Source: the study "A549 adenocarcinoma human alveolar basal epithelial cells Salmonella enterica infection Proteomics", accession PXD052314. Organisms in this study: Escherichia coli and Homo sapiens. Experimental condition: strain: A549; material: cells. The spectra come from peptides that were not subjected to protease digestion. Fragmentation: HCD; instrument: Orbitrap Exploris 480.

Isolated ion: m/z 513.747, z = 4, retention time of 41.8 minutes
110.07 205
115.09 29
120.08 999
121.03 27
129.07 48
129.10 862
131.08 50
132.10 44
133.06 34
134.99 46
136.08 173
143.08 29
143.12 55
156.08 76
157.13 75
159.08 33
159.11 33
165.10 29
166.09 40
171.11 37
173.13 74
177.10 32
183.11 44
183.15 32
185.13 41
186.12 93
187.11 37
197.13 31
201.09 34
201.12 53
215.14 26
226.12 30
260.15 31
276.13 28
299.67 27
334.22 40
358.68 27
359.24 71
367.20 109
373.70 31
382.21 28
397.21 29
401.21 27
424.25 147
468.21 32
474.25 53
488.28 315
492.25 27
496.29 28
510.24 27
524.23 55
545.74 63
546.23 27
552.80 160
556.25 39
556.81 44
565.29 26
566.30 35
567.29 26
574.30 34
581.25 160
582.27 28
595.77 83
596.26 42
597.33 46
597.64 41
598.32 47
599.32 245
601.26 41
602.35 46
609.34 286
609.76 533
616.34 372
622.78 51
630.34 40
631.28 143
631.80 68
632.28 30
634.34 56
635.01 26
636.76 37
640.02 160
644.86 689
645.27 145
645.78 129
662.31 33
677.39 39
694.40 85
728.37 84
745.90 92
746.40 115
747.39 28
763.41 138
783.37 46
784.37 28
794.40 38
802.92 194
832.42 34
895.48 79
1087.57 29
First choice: GAFGHERYENGAFQERAL
How sure: almost certain, 99%
Modifications: none; Molecular formula: C90H130N28O28; Share of listed intensity explained: 32%; Bond coverage: 8 of 17; Source protein: Thymidylate kinase (DTYMK, P23919); Taxon: Homo sapiens; Neutral mass: 2050.959 Da
Peak labels: {"immonium H": 110.07, "immonium F": 120.08, "b2": 129.07, "y1": 132.10, "immonium Y": 136.08, "y2-H2O": 185.13, "b3": 276.13, "y5-H2O++": 299.67, "y3": 359.24, "y6-NH3++": 373.70, "y6++": 382.21, "y4": 488.28, "b10++": 581.25, "y5-H2O": 598.32, "y5-NH3": 599.32, "b11-NH3++": 601.26, "y5": 616.34, "y6": 763.41, "y13-NH3++": 783.37}